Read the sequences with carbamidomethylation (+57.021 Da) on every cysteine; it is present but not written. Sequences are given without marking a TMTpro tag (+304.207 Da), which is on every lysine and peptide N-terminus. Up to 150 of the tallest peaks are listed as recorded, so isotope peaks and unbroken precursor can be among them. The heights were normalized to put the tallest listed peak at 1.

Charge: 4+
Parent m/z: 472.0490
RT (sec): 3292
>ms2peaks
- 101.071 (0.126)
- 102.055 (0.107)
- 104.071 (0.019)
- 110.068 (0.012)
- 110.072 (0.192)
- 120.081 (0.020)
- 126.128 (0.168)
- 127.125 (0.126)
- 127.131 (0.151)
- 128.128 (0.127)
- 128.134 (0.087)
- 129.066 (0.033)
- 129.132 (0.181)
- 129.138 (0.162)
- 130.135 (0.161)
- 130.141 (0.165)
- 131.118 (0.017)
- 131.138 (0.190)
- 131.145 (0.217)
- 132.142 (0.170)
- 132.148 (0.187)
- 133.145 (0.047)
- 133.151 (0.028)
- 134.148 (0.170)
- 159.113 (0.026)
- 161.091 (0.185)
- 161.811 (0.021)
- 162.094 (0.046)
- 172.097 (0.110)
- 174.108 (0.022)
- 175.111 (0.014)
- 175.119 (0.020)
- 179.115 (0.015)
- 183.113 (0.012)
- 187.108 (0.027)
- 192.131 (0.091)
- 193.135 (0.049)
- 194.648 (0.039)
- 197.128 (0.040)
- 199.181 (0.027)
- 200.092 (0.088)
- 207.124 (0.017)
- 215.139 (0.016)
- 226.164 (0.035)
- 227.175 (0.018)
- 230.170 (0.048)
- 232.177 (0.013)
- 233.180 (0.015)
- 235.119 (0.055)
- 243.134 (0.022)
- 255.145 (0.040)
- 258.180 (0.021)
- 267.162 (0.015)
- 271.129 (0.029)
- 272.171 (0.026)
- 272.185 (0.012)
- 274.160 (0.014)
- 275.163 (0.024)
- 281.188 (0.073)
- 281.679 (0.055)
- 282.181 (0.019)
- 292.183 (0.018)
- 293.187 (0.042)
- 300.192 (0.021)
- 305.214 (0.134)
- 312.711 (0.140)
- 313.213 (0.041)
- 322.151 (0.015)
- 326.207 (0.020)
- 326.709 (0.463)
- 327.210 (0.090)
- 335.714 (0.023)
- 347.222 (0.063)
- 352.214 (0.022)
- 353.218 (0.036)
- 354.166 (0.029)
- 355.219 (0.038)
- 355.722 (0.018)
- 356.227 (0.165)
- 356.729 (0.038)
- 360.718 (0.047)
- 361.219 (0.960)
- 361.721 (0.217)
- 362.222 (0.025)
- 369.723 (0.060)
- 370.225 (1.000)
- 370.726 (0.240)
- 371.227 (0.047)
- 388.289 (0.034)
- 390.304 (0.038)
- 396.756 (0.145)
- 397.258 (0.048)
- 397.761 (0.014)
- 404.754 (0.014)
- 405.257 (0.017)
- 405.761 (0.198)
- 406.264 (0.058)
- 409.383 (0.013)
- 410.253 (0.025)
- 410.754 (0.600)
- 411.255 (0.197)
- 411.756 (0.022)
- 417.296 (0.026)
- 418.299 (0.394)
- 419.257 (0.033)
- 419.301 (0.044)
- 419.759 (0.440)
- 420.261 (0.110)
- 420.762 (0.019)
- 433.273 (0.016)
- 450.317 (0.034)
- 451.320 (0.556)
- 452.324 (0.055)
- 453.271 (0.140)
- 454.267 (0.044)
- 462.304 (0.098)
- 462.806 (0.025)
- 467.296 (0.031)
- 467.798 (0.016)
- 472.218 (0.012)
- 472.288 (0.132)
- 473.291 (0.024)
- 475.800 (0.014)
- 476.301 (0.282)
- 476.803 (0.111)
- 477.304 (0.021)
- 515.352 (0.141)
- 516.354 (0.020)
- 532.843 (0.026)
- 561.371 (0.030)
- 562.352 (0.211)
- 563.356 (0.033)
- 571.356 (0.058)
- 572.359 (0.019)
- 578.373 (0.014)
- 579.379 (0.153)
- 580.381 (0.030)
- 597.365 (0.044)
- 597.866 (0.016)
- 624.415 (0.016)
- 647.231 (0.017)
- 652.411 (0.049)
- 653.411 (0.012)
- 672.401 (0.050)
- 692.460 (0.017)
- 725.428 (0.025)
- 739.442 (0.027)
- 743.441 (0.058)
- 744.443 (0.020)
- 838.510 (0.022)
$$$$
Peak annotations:
101.07	immonium Q
102.06	immonium E
110.07	immonium H
126.13	reporter
127.13	reporter
127.13	reporter
128.13	reporter
128.13	reporter
129.13	reporter
129.14	reporter
130.14	reporter
130.14	reporter
131.14	reporter
131.15	reporter
132.14	reporter
132.15	reporter
133.15	reporter
133.15	reporter
134.15	reporter
159.11	internal SV-CO
187.11	internal SV
199.18	internal LL-CO
207.12	internal PH-CO
215.14	internal LE-CO
226.16	y1++
227.18	internal LL
235.12	internal PH
243.13	internal LE
281.68	y2-NH3++
282.18	internal SVL-H2O
300.19	internal SVL
305.21	intact tag
322.15	internal PHS
326.71	b3++
327.21	b3++ M+1
361.22	b4-H2O++
361.72	b4-H2O++ M+1
362.22	b4-H2O++ M+2
370.23	b4++
370.73	b4++ M+1
371.23	b4++ M+2
390.30	a1
410.75	b5-H2O++
411.26	b5-H2O++ M+1
411.76	b5-H2O++ M+2
418.30	b1
419.30	b1 M+1
419.76	b5++
420.26	b5++ M+1
420.76	b5++ M+2
451.32	y1
452.32	y1 M+1
467.30	b6-H2O++
467.80	b6-H2O++ M+1
476.30	b6++
476.80	b6++ M+1
477.30	b6++ M+2
515.35	b2
516.35	b2 M+1
532.84	b7++
561.37	y2-H2O
562.35	y2-NH3
563.36	y2-NH3 M+1
579.38	y2
580.38	y2 M+1
597.37	b8++
597.87	b8++ M+1
624.42	a3
652.41	b3
653.41	b3 M+1
692.46	y3
739.44	b4
838.51	b5
Proposed peptide: LPHSVLLEIQK, firm
Modifications: only the fixed ones; Chemical formula: C75[13C]14H151N17[15N]4O22; Mass error: -1.3 ppm; Intensity explained: 75%; Bonds covered: 10 of 10; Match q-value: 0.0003; Taxon: Homo sapiens; Measured neutral mass: 1884.167 Da; Order not shown by the fragments: none

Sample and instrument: Sampled organism(s): Homo sapiens. Experimental condition: strain: PC3; fraction: 18. Cleaved with trypsin. Instrument: Q Exactive (fragmentation by HCD).